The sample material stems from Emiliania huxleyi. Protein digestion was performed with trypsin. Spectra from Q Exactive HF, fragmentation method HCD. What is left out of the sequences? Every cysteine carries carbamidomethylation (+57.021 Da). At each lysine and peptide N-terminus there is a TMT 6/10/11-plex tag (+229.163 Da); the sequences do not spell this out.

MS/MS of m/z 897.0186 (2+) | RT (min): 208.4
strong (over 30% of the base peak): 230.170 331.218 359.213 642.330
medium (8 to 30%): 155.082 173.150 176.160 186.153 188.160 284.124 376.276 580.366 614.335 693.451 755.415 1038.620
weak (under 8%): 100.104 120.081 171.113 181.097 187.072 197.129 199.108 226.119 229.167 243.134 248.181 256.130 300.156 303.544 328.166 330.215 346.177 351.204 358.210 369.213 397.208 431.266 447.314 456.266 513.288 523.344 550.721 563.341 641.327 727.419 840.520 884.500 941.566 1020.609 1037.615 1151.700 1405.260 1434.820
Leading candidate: EPGEIPTFLGFK
Probability correct: 99%
Modifications: only the fixed ones; Molecular formula: C80[13C]8H135N15[15N]2O22; Calculated monoisotopic mass: 1792.0177 Da; Mass error: +2.8 ppm; Intensity explained: 84%; Backbone bonds with an ion: 11 of 11; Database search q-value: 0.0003
Peak identities:
Imm-F	120.081
internal PG	155.082
internal LG	171.113
internal PT-H2O	181.097
internal GE	187.072
internal PT	199.108
cleaved tag	230.170
internal EI	243.134
internal PGE	284.124
internal GEI	300.156
internal PTF-H2O	328.166
a1	331.218
internal PTF	346.177
b1	359.213
y1	376.276
internal PGEI	397.208
b2	456.266
b3	513.288
y2	523.344
y3-NH3	563.341
y3	580.366
a4	614.335
b4	642.330
y4	693.451
a5	727.419
b5	755.415
y5	840.520
y6	941.566
y7-H2O	1020.609
y7	1038.620
y8	1151.700
y11	1434.820